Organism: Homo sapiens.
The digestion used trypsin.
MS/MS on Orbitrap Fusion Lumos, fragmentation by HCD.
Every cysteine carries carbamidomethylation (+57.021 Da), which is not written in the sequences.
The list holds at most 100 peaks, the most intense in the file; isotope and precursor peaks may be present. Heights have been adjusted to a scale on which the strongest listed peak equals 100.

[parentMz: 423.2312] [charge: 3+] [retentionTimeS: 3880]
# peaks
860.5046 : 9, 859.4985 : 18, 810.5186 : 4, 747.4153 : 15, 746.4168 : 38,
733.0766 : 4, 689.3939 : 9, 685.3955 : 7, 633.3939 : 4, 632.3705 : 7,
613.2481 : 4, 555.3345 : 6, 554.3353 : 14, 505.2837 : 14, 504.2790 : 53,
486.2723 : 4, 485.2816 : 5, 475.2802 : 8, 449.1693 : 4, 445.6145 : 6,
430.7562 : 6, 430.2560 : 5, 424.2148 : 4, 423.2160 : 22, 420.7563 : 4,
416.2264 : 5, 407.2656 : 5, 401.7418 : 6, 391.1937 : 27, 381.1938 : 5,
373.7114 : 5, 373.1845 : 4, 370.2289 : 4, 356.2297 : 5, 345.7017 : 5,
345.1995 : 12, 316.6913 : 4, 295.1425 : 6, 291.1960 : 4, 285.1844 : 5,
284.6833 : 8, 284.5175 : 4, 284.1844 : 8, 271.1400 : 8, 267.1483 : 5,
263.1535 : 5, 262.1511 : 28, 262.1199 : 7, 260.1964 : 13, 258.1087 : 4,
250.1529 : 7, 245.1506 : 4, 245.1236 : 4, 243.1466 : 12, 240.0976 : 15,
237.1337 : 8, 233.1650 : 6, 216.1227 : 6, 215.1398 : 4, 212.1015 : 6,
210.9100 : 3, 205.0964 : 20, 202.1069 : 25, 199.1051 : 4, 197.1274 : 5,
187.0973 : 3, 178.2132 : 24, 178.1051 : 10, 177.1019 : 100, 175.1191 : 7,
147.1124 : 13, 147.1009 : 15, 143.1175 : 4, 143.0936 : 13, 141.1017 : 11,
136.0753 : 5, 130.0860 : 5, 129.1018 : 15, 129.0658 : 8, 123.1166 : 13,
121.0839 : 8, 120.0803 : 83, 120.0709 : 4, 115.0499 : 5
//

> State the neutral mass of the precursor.
Using (m/z − 1.00728) × 3, the mass is 1266.672 Da.

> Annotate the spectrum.
- y1+ +R, 175.1191
- y2+ +S, 262.1511
- y3+ +E, 391.1937
- y4+ +L, 504.2790
- y5+ +K(gg), 746.4168
- y5++, 373.7114
- y6+ +I, 859.4985
- y6++, 430.2560
- b2+ +GF, 205.0964
- b3+ +G, 262.1199
- y2-NH3+, 245.1236
- y3-H2O+, 373.1845
- y3-H2O++, 187.0973
- y4-H2O+, 486.2723
- a2+, 177.1019
- internal IK(gg), 356.2297
- F immonium, 120.0803
- F immonium isotope, 121.0839
- a2+ isotope, 178.1051
- y2+ isotope, 263.1535
- y6++ isotope, 430.7562
- y4+ isotope, 505.2837
- y5+ isotope, 747.4153
- y6+ isotope, 860.5046

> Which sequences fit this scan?
  GFGFIK(gg)LESR | 0.99

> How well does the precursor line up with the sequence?
The expected m/z is 423.2313, making the error -0.2 ppm.

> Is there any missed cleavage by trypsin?
No missed cleavages.